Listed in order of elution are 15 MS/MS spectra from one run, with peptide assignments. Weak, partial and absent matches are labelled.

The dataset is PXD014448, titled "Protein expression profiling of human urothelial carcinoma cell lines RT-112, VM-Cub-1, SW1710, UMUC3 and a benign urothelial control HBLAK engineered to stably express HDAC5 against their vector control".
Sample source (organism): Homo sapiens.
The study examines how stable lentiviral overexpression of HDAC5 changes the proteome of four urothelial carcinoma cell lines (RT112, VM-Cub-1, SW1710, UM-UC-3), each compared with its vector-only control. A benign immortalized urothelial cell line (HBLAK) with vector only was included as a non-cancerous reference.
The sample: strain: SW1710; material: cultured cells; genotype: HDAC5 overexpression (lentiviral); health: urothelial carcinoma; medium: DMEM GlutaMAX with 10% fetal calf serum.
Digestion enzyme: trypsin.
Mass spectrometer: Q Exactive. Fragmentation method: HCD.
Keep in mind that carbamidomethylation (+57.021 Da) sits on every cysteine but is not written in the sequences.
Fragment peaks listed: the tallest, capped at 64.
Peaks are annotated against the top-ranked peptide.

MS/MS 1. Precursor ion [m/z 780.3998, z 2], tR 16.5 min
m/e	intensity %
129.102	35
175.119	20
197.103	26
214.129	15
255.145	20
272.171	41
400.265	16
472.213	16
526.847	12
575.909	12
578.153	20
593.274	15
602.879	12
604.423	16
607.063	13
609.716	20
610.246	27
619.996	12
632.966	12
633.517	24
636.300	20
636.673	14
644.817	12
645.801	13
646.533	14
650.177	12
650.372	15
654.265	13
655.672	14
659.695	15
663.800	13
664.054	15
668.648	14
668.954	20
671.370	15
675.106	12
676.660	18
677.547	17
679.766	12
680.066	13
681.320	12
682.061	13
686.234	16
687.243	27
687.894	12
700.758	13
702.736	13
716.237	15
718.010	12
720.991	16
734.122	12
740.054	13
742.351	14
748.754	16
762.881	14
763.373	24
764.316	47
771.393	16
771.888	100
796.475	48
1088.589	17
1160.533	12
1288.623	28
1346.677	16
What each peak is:
ion	m/z
y1 +R	175.119
y2 +P	272.171
y3 +K	400.265
y7	796.475
y9 +YE	1088.589
y11 +EE	1346.677
b2 +GR	214.129
b4 +EE	472.213
b6 +YE	764.316
b10	1160.533
b11 +K	1288.623
b11++	644.817
y2-NH3	255.145
b2-NH3	197.103
b11-NH3++	636.300
prec-H2O++	771.393
prec-NH3++	771.888
First choice: GREEYEGPNKKPR (confident)
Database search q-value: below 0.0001 | Source protein: Splicing factor, proline- and glutamine-rich (SFPQ, P23246) | Protein positions: 694-706

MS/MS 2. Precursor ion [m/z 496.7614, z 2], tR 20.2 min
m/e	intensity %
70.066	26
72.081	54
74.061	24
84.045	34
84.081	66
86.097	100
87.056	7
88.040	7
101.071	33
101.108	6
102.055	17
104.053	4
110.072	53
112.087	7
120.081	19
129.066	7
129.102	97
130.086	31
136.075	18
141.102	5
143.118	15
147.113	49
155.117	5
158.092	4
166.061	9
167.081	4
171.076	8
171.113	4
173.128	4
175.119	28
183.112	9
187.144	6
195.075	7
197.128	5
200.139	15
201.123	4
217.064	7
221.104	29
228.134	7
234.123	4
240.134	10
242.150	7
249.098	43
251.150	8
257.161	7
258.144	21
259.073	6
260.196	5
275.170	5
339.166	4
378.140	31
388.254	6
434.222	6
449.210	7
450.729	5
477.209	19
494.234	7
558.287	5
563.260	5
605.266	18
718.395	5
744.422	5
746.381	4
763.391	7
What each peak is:
ion	m/z
y1 +K	147.113
y2 +Q	275.170
y3 +L	388.254
y6 +EVQ	744.422
b2 +(pyro)-QH	249.098
b3 +E	378.140
b4 +V	477.209
b5 +Q	605.266
y1-H2O	129.102
y1-NH3	130.086
y2-H2O	257.161
y2-NH3	258.144
a1	84.045
a2	221.104
a4	449.210
VQ-CO internal	200.139
VQ internal	228.134
QL internal	242.150
HEVQ internal	494.234
immonium V	72.081
immonium K-NH3	84.081
immonium L/I	86.097
immonium Q	101.071
immonium K	101.108
immonium E	102.055
immonium H	110.072
First choice: (pyro)-QHEVQLQK (confident)
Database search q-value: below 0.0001 | Source protein: Histone deacetylase 5 (HDAC5, Q9UQL6) | Protein positions: 108-115

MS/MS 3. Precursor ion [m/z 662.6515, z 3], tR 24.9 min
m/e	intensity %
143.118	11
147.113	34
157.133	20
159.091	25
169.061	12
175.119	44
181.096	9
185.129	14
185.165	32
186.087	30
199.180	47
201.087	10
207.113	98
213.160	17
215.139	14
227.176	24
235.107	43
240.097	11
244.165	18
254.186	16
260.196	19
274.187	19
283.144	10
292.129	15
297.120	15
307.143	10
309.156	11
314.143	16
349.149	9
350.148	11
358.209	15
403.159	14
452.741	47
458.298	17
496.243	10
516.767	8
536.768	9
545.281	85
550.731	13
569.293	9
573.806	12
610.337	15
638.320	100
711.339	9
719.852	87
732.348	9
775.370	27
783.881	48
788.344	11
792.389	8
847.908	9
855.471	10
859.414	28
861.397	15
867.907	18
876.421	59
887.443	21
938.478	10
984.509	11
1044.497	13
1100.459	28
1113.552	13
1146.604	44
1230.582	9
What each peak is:
ion	m/z
y1 +K	147.113
y9	1100.459
y9++	550.731
b2 +LI	227.176
a2	199.180
First choice: LIITSAEASPAECCQHAK (tentative)

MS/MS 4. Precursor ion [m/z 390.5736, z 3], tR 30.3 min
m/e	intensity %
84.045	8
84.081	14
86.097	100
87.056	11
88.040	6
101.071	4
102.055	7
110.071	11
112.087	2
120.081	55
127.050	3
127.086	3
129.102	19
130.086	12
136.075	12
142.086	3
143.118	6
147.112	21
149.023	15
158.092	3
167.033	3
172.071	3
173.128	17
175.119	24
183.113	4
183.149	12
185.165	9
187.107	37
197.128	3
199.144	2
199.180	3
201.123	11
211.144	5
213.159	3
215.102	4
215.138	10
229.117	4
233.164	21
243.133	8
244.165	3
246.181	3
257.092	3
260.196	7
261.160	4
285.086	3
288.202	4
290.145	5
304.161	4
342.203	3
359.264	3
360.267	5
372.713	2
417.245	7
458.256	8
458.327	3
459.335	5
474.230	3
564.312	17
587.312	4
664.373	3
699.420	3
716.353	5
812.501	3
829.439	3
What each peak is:
ion	m/z
y1 +K	147.112
y4++ +IIN	244.165
b2 +IE	243.133
b3 +V	342.203
y1-H2O	129.102
y1-NH3	130.086
a2	215.138
immonium E-H2O	84.045
immonium K-NH3	84.081
immonium L/I	86.097
immonium N	87.056
immonium D	88.040
immonium E	102.055
First choice: IEVLIDIINK (tentative) or FIPLARPEVK (doubtful)
More than one sequence is compatible with the scan.

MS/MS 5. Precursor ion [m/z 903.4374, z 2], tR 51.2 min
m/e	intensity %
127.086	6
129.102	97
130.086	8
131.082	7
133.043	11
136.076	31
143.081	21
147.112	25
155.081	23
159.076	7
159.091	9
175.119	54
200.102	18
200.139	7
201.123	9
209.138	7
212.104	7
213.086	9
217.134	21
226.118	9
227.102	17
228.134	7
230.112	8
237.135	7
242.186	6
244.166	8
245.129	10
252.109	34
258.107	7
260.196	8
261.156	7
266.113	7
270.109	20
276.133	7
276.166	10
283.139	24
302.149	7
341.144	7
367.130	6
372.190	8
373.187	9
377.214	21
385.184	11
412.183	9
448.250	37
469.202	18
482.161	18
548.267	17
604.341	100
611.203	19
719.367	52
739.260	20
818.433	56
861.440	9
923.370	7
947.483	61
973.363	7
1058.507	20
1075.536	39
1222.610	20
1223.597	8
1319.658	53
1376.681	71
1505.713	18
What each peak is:
ion	m/z
y1 +R	175.119
y2 +T	276.166
y3 +T	377.214
y4 +A	448.250
y6 +GV	604.341
y7 +D	719.367
y8 +V	818.433
y9 +E	947.483
y10 +Q	1075.536
y11 +F	1222.610
y12 +P	1319.658
y13 +G	1376.681
y14 +E	1505.713
b2 +AA	143.081
b3 +G	200.102
y10-NH3	1058.507
b4-H2O	283.139
b5-H2O	412.183
b6-H2O	469.202
GP-CO internal	127.086
GT-CO internal	131.082
GP internal	155.081
GT internal	159.076
AGT-H2O internal	212.104
PF-CO internal	217.134
GVA internal	228.134
AGT internal	230.112
PF internal	245.129
QE internal	258.107
FQ internal	276.133
GPF internal	302.149
PFQ internal	373.187
First choice: AAGTEGPFQEVDGVATTR (confident)
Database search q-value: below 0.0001 | Source protein: Receptor-type tyrosine-protein phosphatase F (PTPRF, P10586) | Protein positions: 356-373

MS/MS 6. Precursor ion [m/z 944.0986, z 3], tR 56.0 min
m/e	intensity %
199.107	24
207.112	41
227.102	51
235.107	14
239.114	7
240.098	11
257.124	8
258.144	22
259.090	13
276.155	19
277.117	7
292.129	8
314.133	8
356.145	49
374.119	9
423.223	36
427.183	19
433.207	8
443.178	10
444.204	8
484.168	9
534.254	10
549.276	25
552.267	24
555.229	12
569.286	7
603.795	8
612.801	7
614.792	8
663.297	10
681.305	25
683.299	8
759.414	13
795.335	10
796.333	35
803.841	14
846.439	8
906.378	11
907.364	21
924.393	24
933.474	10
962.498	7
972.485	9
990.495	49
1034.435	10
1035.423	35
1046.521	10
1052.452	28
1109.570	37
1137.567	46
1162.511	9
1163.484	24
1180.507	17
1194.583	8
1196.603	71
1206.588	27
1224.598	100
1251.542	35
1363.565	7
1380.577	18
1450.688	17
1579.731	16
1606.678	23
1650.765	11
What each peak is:
ion	m/z
y2 +EK	276.155
y3 +F	423.223
y4 +E	552.267
y5 +E	681.305
y6 +D	796.333
y7 +Q	924.393
y8 +Q	1052.452
y9 +Q	1180.507
y10 +A	1251.542
y11 +E	1380.577
y13 +PE	1606.678
y13++	803.841
b2 +SF	235.107
b3 +G	292.129
b5 +TR	549.276
b7 +PL	759.414
b8 +S	846.439
b9 +S	933.474
b10 +G	990.495
b11 +F	1137.567
b11++	569.286
b12 +S	1224.598
b12++	612.801
b14 +PE	1450.688
b15 +E	1579.731
b16 +A	1650.765
y2-H2O	258.144
y4-H2O	534.254
y5-H2O	663.297
y7-H2O	906.378
y7-NH3	907.364
y8-H2O	1034.435
y8-NH3	1035.423
y9-NH3	1163.484
y11-NH3	1363.565
y13-NH3++	795.335
b10-H2O	972.485
b12-H2O	1206.588
b12-H2O++	603.795
a2	207.112
a10	962.498
a11	1109.570
a12	1196.603
PE-CO internal	199.107
PE internal	227.102
QQ internal	257.124
EE internal	259.090
EF internal	277.117
SPE internal	314.133
PEE internal	356.145
DEE internal	374.119
PEEA internal	427.183
SPEE internal	443.178
PEEAQQ internal	683.299
First choice: SFGTRPLSSGFSPEEAQQQDEEFEK (confident)
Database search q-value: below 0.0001 | Source protein: 182 kDa tankyrase-1-binding protein (TNKS1BP1, Q9C0C2) | Protein positions: 976-1000

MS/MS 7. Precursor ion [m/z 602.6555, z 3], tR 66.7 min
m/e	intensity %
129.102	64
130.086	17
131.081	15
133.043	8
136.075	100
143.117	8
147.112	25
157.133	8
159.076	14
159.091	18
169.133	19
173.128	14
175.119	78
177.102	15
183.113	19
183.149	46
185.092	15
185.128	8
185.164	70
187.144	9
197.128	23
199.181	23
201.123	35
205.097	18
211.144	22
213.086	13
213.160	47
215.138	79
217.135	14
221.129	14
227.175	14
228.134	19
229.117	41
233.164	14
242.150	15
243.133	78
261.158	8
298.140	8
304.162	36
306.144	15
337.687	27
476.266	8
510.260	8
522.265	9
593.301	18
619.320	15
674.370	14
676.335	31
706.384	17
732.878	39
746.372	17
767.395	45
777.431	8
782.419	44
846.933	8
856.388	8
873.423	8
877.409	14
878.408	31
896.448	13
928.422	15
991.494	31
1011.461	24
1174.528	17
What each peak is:
ion	m/z
y1 +R	175.119
y6	674.370
y6++	337.687
y11++	619.320
y12++ +N	676.335
y13++ +I	732.878
y14++ +V	782.419
y15++ +E	846.933
b2 +LE	243.133
y8-NH3	873.423
a2	215.138
First choice: LEVINSFLTDASQGRR (fairly confident)
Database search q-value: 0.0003 | Source protein: Protein LRATD2 (LRATD2, Q96KN1) | Protein positions: 148-163

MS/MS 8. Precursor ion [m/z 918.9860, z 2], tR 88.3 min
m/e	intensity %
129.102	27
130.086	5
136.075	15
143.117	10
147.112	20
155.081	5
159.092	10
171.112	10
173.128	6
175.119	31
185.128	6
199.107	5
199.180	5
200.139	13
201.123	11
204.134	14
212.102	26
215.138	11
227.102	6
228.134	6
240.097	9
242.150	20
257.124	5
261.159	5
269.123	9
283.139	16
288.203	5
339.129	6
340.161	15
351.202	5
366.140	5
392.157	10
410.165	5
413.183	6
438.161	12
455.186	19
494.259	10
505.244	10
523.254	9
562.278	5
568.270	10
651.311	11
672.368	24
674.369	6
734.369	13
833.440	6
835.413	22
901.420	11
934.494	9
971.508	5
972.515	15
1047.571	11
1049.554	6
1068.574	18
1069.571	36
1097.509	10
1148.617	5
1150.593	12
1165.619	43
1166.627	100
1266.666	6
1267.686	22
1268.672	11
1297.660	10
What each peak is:
ion	m/z
y1 +K	147.112
y2 +G	204.134
y8	734.369
y9 +T	835.413
y11 +TI	1049.554
y12 +T	1150.593
y13 +F	1297.660
b2 +GL	171.112
y1-H2O	129.102
y1-NH3	130.086
a2	143.117
First choice: GLIQQFTTITGASESVGK (fairly confident)
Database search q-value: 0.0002 | Source protein: UBX domain-containing protein 7 (UBXN7, O94888) | Protein positions: 15-32
Likely also present: DGPNALTPPPTTPEWIK (2+, m/z 917.47): b5 455.186, b6 568.270, y5 672.368, y9 1068.574, y10 1165.619, y11 1266.666

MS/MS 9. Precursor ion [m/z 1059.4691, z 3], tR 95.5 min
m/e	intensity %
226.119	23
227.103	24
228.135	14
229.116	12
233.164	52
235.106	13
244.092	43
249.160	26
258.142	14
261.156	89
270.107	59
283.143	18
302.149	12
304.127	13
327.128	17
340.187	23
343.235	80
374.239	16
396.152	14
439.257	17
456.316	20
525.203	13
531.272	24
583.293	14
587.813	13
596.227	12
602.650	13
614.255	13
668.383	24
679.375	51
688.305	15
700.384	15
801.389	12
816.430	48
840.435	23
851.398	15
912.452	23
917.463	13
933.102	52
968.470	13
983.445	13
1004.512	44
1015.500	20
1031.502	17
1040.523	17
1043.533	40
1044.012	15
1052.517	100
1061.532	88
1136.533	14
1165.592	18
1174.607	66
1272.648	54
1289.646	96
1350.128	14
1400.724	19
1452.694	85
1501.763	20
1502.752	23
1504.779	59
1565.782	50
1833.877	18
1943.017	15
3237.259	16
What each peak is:
ion	m/z
y2 +NK	261.156
y3 +L	374.239
y6 +GTF	679.375
y6++	340.187
y7 +H	816.430
y9 +ST	1004.512
y10 +G	1061.532
y10++	531.272
y11 +L	1174.607
y11++	587.813
y12 +D	1289.646
y13 +Y	1452.694
y14 +L	1565.782
y18++	1015.500
y19++ +G	1044.012
y10-H2O	1043.533
b7-H2O	596.227
LN internal	228.135
DL internal	229.116
LGS internal	258.142
GPD internal	270.107
PGF internal	302.149
GPDG internal	327.128
First choice: ASGPDGECDSNGPGFYLYDLGSTHGTFLNK (fairly confident)
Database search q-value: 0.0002 | Source protein: Kanadaptin (SLC4A1AP, Q9BWU0) | Protein positions: 163-192

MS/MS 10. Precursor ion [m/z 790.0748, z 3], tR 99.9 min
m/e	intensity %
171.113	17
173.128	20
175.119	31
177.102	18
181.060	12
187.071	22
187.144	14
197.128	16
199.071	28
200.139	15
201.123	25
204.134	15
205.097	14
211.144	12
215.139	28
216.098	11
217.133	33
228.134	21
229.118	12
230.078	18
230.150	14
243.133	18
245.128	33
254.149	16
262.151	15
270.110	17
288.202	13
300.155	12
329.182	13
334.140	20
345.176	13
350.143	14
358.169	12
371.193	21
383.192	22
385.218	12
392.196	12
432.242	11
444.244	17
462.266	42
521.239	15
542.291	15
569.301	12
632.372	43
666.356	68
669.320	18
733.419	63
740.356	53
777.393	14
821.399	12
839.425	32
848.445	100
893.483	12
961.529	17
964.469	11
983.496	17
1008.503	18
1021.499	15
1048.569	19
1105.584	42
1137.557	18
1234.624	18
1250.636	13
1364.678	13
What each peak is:
ion	m/z
y1 +R	175.119
y2 +S	262.151
y4 +TV	462.266
y6 +GI	632.372
y7 +T	733.419
y8 +D	848.445
y9 +I	961.529
y10 +S	1048.569
y11 +G	1105.584
y12 +E	1234.624
b2 +TK	230.150
b3 +D	345.176
b4 +V	444.244
b8	964.469
b9 +G	1021.499
EGL internal	300.155
FEG internal	334.140
PFF internal	392.196
PFFE internal	521.239
First choice: TKDVPFFEGLEGSIDTGITVSR (confident)
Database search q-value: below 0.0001 | Source protein: A-kinase anchor protein 12 (AKAP12, Q02952) | Protein positions: 1275-1296

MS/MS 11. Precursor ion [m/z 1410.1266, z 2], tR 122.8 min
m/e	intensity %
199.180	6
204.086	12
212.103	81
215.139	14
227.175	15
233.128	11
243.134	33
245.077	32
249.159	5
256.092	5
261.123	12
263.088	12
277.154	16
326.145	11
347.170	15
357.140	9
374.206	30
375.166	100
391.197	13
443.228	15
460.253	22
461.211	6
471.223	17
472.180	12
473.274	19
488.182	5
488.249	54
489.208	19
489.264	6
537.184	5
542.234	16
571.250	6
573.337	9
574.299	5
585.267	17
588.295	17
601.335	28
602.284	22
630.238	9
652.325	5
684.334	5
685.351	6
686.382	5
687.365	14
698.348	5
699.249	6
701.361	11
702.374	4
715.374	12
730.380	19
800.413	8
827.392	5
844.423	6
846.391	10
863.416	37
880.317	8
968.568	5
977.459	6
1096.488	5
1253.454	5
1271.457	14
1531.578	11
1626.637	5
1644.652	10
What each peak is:
ion	m/z
y2 +ED	263.088
y5 +YLL	652.325
y7 +PN	863.416
y8 +N	977.459
b12	1271.457
b14 +PY	1531.578
b15 +L	1644.652
y2-H2O	245.077
y7-NH3	846.391
b4-H2O	357.140
b7-H2O	630.238
b12-H2O	1253.454
b15-H2O	1626.637
First choice: GSTEGSESYEEDPYLVVNPNYLLED (fairly confident)
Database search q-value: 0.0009 | Source protein: DNA replication licensing factor MCM6 (MCM6, Q14566) | Protein positions: 797-821

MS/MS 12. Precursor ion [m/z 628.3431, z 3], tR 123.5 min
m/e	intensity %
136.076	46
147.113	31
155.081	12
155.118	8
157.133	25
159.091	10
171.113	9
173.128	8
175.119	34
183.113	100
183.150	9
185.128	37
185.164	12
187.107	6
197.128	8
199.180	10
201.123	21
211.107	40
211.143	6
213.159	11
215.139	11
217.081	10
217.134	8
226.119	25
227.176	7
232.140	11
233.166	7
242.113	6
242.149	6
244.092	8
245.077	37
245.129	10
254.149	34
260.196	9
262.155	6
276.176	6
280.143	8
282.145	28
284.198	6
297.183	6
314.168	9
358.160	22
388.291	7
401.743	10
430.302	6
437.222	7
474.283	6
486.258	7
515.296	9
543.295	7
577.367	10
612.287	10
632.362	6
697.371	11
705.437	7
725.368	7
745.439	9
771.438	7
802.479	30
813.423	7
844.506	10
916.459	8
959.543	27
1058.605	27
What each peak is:
ion	m/z
y1 +K	147.113
y2 +I	260.196
y4 +GL	430.302
y5 +F	577.367
y7 +PQ	802.479
y7++	401.743
b2 +GP	155.081
b6	725.368
y9-NH3++	486.258
a6	697.371
immonium Y	136.076
First choice: GPFYFILGADPQFGLIK (confident)
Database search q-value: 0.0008 | Source protein: Serine/threonine-protein phosphatase CPPED1 (CPPED1, Q9BRF8) | Protein positions: 31-47

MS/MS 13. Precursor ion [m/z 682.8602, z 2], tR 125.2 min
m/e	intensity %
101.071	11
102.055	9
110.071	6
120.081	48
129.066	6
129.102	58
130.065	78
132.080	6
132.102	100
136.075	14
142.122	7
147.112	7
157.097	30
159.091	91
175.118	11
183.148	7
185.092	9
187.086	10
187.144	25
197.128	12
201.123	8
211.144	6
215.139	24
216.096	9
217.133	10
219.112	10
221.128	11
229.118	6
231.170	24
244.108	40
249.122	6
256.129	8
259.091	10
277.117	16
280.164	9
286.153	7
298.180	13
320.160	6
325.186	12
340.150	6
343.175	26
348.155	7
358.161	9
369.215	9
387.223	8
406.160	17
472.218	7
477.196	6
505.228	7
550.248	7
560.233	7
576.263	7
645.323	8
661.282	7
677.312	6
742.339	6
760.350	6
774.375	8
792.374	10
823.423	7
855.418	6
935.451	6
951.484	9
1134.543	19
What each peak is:
ion	m/z
y1 +I	132.102
y2 +V	231.170
b2 +LT	215.139
b4 +TA	387.223
b7 +FEE	792.374
b10 +VWG	1134.543
b2-H2O	197.128
b4-H2O	369.215
b6-H2O	645.323
a2	187.144
TAF internal	320.160
EEV-H2O internal	340.150
VWG internal	343.175
AFE internal	348.155
EEV internal	358.161
FEE internal	406.160
EVWG internal	472.218
AFEE internal	477.196
FEEV internal	505.228
immonium E	102.055
immonium F	120.081
immonium W	159.091
First choice: LTTAFEEVWGVI (fairly confident)
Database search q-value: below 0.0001 | Source protein: Ribosomal RNA small subunit methyltransferase NEP1 (EMG1, Q92979) | Protein positions: 233-244

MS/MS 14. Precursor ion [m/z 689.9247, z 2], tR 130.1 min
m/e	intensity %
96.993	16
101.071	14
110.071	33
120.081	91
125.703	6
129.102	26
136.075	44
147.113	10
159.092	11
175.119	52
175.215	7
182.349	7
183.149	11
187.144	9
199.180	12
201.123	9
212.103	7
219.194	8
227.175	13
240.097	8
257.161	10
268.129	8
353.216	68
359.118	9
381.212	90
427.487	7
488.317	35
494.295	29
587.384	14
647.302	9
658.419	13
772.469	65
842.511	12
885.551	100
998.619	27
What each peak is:
ion	m/z
y1 +R	175.119
y4 +LTV	488.317
y5 +V	587.384
y6 +A	658.419
y7 +N	772.469
y8 +L	885.551
y9 +L	998.619
b3 +(pyro)-QGV	268.129
b4 +L	381.212
b5 +L	494.295
y2-NH3	257.161
a4	353.216
LL-CO internal	199.180
TV internal	201.123
LL internal	227.175
immonium Q	101.071
First choice: (pyro)-QGVLLLNAVLTVR (confident)
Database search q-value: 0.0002 | Source protein: Uracil-DNA glycosylase (UNG, P13051) | Protein positions: 207-219

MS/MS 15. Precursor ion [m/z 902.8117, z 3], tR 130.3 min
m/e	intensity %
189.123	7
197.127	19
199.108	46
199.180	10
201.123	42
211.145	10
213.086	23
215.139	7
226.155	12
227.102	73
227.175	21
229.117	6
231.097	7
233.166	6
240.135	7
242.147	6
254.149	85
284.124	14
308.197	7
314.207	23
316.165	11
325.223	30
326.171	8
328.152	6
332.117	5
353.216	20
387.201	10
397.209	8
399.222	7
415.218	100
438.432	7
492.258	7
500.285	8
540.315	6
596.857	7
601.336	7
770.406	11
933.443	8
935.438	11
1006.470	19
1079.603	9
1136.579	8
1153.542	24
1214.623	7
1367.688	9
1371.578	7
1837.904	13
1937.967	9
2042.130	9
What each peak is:
ion	m/z
y4	492.258
y7 +WEQ	935.438
y8 +A	1006.470
y9 +F	1153.542
b2 +ET	231.097
b2-H2O	213.086
b3-H2O	326.171
First choice: ETLPPVYALELLTIFAWEQGCKK (fairly confident)
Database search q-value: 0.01 | Source protein: 2'-5'-oligoadenylate synthase 3 (OAS3, Q9Y6K5) | Protein positions: 221-243